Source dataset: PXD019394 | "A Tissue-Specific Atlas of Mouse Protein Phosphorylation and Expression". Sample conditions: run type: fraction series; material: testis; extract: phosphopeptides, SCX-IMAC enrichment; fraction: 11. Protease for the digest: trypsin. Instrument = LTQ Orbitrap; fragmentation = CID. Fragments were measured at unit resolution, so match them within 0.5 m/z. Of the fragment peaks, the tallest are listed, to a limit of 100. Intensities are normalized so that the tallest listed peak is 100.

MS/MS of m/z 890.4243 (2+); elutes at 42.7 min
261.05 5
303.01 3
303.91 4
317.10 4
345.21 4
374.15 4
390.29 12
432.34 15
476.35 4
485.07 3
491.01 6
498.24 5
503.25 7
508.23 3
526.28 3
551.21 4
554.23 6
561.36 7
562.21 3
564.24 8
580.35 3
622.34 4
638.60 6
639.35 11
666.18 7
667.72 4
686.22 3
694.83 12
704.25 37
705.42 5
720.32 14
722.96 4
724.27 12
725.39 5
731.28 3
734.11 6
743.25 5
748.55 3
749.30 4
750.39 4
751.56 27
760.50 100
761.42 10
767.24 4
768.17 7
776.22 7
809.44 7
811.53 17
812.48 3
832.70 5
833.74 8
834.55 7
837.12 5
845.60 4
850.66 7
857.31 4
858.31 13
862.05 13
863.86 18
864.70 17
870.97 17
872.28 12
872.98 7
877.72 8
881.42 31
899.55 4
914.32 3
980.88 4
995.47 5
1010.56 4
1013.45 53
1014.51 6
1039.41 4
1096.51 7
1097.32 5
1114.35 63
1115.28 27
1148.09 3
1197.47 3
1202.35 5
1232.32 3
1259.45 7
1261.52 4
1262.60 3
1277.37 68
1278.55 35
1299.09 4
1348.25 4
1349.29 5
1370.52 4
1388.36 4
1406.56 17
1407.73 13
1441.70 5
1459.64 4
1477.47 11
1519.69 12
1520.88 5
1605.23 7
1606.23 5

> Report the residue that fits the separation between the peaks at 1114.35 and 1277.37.
The gap is 163.02, which matches tyrosine (Y), residue mass 163.06.

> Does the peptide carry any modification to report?
No, there is none to report.

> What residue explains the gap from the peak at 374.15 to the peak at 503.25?
A difference of 129.10 is observed; it matches glutamate (E), residue mass 129.04.

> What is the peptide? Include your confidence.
{"LFLEYTDSSYEEKR": "confident, 99%"}

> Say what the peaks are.
261.05 (b2), 374.15 (b3), 432.34 (y3), 503.25 (b4), 561.36 (y4), 562.21 (y4 isotope), 639.35 (y10++), 666.18 (b5), 694.83 (y11-H2O++), 704.25 (y11++), 724.27 (y5), 725.39 (y5 isotope), 749.30 (b6-H2O), 751.56 (y12-H2O++), 760.50 (y12++), 767.24 (b6), 811.53 (y6), 812.48 (y6 isotope), 881.42 (prec-H2O++), 995.47 (y8-H2O), 1013.45 (y8), 1014.51 (y8 isotope), 1096.51 (y9-H2O), 1097.32 (y9-H2O isotope), 1114.35 (y9), 1115.28 (y9 isotope), 1259.45 (y10-H2O), 1277.37 (y10), 1278.55 (y10 isotope), 1406.56 (y11), 1407.73 (y11 isotope), 1459.64 (b12-H2O), 1477.47 (b12), 1519.69 (y12), 1520.88 (y12 isotope)

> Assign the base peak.
m/z 760.50 is y12++: the last 12 residues (LEYTDSSYEEKR), charge 2+.

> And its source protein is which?
Glutathione S-transferase Mu 7 (Gstm7, Q80W21), residues 19 to 32.

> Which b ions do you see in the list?
b2, b3, b4, b5, b6 and b12.